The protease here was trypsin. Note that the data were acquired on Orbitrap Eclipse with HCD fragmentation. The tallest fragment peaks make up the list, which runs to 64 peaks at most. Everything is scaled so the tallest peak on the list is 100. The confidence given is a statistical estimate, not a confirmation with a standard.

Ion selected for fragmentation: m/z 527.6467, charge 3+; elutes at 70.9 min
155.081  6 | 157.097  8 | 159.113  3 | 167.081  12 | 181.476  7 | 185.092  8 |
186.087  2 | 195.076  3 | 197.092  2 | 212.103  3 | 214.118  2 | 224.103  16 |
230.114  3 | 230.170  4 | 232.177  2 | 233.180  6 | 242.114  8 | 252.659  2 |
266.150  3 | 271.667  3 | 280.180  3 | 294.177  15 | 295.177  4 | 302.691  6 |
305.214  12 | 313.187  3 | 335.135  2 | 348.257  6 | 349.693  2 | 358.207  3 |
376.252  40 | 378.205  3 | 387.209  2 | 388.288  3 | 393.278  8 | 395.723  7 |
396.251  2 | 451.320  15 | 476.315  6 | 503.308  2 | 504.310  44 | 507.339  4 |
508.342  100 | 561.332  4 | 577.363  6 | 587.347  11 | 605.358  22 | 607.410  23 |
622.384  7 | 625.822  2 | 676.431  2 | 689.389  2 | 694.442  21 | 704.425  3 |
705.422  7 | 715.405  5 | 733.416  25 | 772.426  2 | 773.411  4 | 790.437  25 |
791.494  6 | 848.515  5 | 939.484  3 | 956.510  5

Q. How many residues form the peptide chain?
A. Peptide length = 10 residues.

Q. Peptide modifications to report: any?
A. Yes, this peptide carries a TMTpro tag on the N-terminus and a TMTpro tag on K10.

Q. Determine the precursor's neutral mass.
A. The calculation (m/z − 1.00728) × 3 returns 1579.918 Da.

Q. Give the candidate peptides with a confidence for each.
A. {"[+304.2071]-AQTQGPSVGK[+304.2071]": "99%"}

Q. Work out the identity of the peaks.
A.
* 155.081 = int GP
* 157.097 = int VG
* 167.081 = int PS-H2O
* 185.092 = int PS
* 186.087 = int QG
* 212.103 = int QT-H2O
* 224.103 = int GPS-H2O
* 230.114 = int QT
* 242.114 = int GPS
* 305.214 = cleaved tag
* 348.257 = a1
* 376.252 = b1
* 396.251 = y5++
* 451.320 = y1
* 476.315 = a2
* 504.310 = b2
* 508.342 = y2
* 577.363 = a3
* 587.347 = b3-H2O
* 605.358 = b3
* 607.410 = y3
* 676.431 = y4-H2O
* 694.442 = y4
* 705.422 = a4
* 715.405 = b4-H2O
* 733.416 = b4
* 772.426 = b5-H2O
* 773.411 = b5-NH3
* 790.437 = b5
* 791.494 = y5
* 848.515 = y6
* 956.510 = b7-H2O

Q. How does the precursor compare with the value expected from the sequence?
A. The m/z should be 527.6466 in theory, so the error is +0.2 ppm.

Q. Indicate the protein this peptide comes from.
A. Microtubule-associated protein tau (Mapt, P10637, Mus musculus), residues 310 to 319.